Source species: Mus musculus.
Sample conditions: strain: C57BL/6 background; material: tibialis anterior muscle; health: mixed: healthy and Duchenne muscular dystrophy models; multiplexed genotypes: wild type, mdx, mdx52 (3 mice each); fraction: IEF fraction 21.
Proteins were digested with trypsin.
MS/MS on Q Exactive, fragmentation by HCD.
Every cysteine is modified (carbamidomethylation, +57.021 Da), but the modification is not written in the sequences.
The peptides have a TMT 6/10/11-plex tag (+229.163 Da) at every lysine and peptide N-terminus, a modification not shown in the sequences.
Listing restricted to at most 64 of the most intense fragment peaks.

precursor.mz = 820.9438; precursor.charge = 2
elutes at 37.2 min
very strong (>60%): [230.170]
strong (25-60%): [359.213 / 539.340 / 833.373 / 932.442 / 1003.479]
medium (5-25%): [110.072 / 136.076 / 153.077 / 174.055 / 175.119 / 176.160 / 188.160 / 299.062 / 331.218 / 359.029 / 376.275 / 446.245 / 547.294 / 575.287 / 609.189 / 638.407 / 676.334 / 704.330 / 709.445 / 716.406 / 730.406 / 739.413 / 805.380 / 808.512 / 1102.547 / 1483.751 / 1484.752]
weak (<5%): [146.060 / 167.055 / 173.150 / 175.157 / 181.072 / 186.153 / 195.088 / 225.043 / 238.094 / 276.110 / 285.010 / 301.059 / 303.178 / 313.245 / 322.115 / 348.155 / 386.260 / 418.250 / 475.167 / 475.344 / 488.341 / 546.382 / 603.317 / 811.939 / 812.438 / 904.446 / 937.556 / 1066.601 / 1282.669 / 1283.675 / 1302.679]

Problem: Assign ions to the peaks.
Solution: 230.170 cleaved tag; 833.373 b5; 1003.479 b7; 539.340 y2; 359.213 b1; 932.442 b6; 331.218 a1; 638.407 y3; 575.287 b3; 709.445 y4; 704.330 b4; 1102.547 b8; 730.406 b9++; 446.245 b2; 547.294 a3; 805.380 a5; 808.512 y5; 136.076 imm(Y); 676.334 a4; 418.250 a2; 1283.675 y9 isotope; 937.556 y6; 812.438 prec-H2O++ isotope; 904.446 a6; 1282.669 y9; 811.939 prec-H2O++; 1066.601 y7; 475.167 internal SEEE

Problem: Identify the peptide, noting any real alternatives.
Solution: ESEEEVAVKY
Assignment confidence: high, 99%
Lower-ranked matches: none

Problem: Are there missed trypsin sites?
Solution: After K9; 1 in total.

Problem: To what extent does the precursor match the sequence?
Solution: We calculate m/z 820.9428, so the error is +1.2 ppm.

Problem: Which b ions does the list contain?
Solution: b1, b2, b3, b4, b5, b6, b7, b8 and b9.